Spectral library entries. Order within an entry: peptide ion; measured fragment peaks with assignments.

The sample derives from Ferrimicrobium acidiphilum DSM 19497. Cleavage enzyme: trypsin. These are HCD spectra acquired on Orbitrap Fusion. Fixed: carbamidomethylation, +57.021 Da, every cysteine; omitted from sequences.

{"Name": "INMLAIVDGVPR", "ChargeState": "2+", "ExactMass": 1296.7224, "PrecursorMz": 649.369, "ms2": [[120.849, 39], [122.235, 40], [161.032, 49], [173.381, 234], [173.400, 1000], [211.673, 48], [228.134, 138, "b2"], [291.648, 58], [359.176, 204, "b3"], [428.261, 103, "y4"], [498.830, 60], [543.294, 146, "b5"], [642.362, 207, "y6"], [755.442, 182, "b7"], [826.480, 432, "y8"], [939.565, 190, "y9"], [1070.610, 182, "y10"]]}
Est. probability: 99%

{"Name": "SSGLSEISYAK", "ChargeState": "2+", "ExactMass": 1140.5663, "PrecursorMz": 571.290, "ms2": [[143.118, 72], [147.076, 160, "a2"], [147.112, 52, "y1"], [173.393, 444], [175.071, 149, "b2"], [187.107, 54], [204.134, 100], [214.082, 198, "b3-H2O"], [218.151, 62, "y2"], [232.093, 183, "b3"], [296.154, 138], [317.182, 147, "a4"], [338.697, 63], [345.176, 57, "b4"], [352.695, 222], [365.205, 138], [381.213, 60, "y3"], [418.215, 63], [420.208, 66], [468.245, 139, "y4"], [475.734, 81], [521.258, 161], [540.252, 138], [562.284, 139, "precursor-H2O²⁺"], [581.331, 132, "y5"], [591.302, 140], [622.843, 59], [634.341, 73], [704.385, 144], [710.373, 199, "y6"], [742.331, 110], [763.383, 87], [797.405, 1000, "y7"], [835.428, 53], [878.410, 232], [910.491, 132, "y8"], [967.510, 569, "y9"], [1009.448, 115], [1079.498, 71], [1122.539, 59]]}
Est. probability: 99%

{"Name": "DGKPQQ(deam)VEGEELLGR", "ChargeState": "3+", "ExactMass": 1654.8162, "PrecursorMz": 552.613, "ms2": [[159.075, 43, "int EG-CO"], [173.401, 75], [175.118, 47, "y1"], [187.070, 132, "int EG"], [229.118, 39, "int Q(deam)V"], [232.139, 322, "y2"], [283.139, 66, "b3-H2O"], [298.102, 41, "int EGE-H2O"], [301.149, 44, "b3"], [314.159, 36], [316.112, 59, "int EGE"], [328.155, 117, "b6²⁺"], [345.223, 392, "y3"], [355.161, 102, "int PQQ(deam)"], [363.691, 58], [412.180, 38], [427.146, 37], [454.228, 87, "int PQQ(deam)V"], [458.308, 392, "y4"], [526.260, 96, "b5"], [569.339, 47, "y5-H2O"], [583.273, 61, "int PQQ(deam)VE"], [587.351, 467, "y5"], [637.292, 54, "b6-H2O"], [638.282, 64, "b6-NH3"], [655.304, 822, "b6"], [678.341, 41, "y12²⁺"], [716.393, 172, "y6"], [736.363, 58, "b7-H2O"], [737.367, 69], [754.373, 393, "b7"], [773.415, 1000, "y7"], [866.434, 36], [883.416, 186, "b8"], [884.440, 259, "y8-H2O"], [902.458, 667, "y8"], [940.438, 118, "b9"], [1001.527, 85, "y9"], [1069.479, 82, "b10"], [1198.522, 153, "b11"]]}
Est. probability: 95%

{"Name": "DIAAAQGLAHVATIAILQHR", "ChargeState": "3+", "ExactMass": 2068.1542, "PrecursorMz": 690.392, "ms2": [[173.395, 449], [175.120, 56, "y1"], [201.124, 434, "a2"], [208.469, 55], [229.118, 321, "b2"], [278.939, 54], [300.157, 241, "b3"], [371.194, 169, "b4"], [440.237, 62, "y3"], [455.968, 84], [513.690, 66], [553.322, 146, "y4"], [566.998, 63], [614.359, 172, "y18³⁺"], [629.884, 97, "y11²⁺"], [665.405, 74], [666.403, 128, "y5"], [737.447, 249, "y6"], [750.448, 454, "y14²⁺"], [805.480, 86, "y15-H2O²⁺"], [805.967, 217, "y15-NH3²⁺"], [806.458, 161, "b17-H2O²⁺"], [814.478, 329, "y15²⁺"], [849.996, 690, "y16²⁺"], [885.511, 513, "y17²⁺"], [921.034, 1000, "y18²⁺"], [951.582, 114, "y8"], [1022.607, 161, "y9"], [1043.984, 72]]}
Est. probability: 99%

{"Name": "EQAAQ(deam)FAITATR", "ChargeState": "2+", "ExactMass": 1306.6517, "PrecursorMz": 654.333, "ms2": [[129.066, 131], [130.960, 71], [145.755, 74], [173.393, 654], [175.120, 100, "y1"], [201.124, 317], [207.113, 114], [229.119, 261], [240.099, 503, "b2-H2O"], [243.138, 93], [258.109, 200, "b2"], [272.125, 103, "int AAQ(deam)"], [276.167, 378, "y2"], [298.145, 96], [311.136, 652, "b3-H2O"], [316.150, 94], [382.172, 223, "b4-H2O"], [400.183, 122, "b4"], [448.253, 441, "y4"], [511.213, 182, "b5-H2O"], [559.285, 632], [561.338, 279, "y5"], [632.375, 615, "y6"], [666.308, 124], [672.371, 285], [715.922, 102], [779.443, 869, "y7"], [787.400, 204], [844.420, 385], [908.490, 953, "y8"], [979.524, 765, "y9"], [991.491, 208], [1050.561, 1000, "y10"], [1078.520, 456], [1272.029, 101]]}
Est. probability: 99%